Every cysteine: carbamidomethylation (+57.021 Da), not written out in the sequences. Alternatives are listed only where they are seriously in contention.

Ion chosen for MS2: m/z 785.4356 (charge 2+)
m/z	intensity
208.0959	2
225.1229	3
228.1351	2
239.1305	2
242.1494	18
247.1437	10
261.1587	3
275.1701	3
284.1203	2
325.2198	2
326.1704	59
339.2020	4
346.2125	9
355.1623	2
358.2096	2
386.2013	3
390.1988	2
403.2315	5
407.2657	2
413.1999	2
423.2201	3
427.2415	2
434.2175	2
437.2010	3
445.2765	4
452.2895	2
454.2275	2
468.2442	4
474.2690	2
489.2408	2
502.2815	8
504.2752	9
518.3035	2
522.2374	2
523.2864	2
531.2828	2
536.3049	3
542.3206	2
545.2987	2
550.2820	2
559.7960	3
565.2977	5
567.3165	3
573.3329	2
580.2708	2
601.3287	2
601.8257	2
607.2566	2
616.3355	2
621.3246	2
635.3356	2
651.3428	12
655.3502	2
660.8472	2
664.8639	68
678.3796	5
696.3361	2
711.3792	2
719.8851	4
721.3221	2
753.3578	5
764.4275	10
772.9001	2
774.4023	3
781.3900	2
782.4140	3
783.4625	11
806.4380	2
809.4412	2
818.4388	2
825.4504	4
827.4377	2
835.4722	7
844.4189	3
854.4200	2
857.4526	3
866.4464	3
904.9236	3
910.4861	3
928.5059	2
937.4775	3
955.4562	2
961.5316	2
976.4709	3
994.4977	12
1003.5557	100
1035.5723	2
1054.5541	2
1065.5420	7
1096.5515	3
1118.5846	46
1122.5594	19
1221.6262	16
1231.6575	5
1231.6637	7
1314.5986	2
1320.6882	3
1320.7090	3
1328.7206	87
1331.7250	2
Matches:
1. LQPIDPAAIFTQGAK [0.99]
Matched intensity: 67%
Cleavages seen: 10 of 14
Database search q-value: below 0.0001
Neutral mass: 1568.857 Da
Stretches of unproven order: L1-Q2, P6-A7, G13-K15
Peak labels: 1003.5557: y10; 1328.7206: y13; 664.8639: y13(2+); 326.1704: PID internal; 1118.5846: y11; 242.1494: b2; 651.3428: y6; 764.4275: y7; 504.2752: y5; 502.2815: y10(2+); 1231.6637: y12; 835.4722: y8; 565.2977: PIDPAA internal; 403.2315: y4; 339.2020: b3; 719.8851: y14-H2O(2+); 559.7960: y11(2+); 225.1229: b2-NH3; 567.3165: b5; 275.1701: y3; 423.2201: PIDP internal; 261.1587: IF internal; 386.2013: y4-NH3; 806.4380: b8; 452.2895: b4; 550.2820: b5-NH3; 818.4388: y8-NH3; 616.3355: y12(2+); 355.1623: DPAA internal; 454.2275: QPID internal

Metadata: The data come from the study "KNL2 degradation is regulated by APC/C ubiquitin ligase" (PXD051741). In terms of species, the sample is from Arabidopsis thaliana. The study asks how the kinetochore protein KNL2 is degraded in Arabidopsis and tests the role of the APC/C ubiquitin ligase. Tagged KNL2 was affinity-purified from Arabidopsis suspension cells, and the co-purified proteins were identified by gel-based LC-MS/MS to find interaction partners, including ubiquitin-pathway proteins. Experimental condition: extract: IgG bead affinity purification, in-gel tryptic digest. Proteolytic enzyme: trypsin. The instrument in this experiment was maXis.